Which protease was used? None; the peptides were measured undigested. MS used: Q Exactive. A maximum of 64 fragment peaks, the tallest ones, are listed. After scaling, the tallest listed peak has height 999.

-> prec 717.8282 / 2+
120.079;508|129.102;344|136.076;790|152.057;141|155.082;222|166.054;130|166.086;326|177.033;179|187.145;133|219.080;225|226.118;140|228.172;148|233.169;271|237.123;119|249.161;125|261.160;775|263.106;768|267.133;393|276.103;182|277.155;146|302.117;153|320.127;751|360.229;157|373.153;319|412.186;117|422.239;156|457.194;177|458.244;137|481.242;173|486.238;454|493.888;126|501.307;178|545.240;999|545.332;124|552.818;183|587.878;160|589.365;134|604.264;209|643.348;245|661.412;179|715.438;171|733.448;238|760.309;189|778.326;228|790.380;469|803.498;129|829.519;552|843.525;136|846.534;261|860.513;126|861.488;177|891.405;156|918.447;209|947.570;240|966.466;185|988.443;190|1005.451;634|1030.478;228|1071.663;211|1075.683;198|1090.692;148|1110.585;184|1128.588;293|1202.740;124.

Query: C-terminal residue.
F (phenylalanine).

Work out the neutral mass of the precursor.
By the relation M = (m/z − 1.00728) × 2, M is 1433.642 Da.

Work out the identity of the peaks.
120.08	immonium F
136.08	immonium Y
166.09	y1
267.13	y2
412.19	y3-H2O
457.19	internal-PTEE
604.26	b5
760.31	b7-H2O
778.33	b7
891.41	b8
1005.45	b9

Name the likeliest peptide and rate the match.
FPTEESSINYTF - almost certain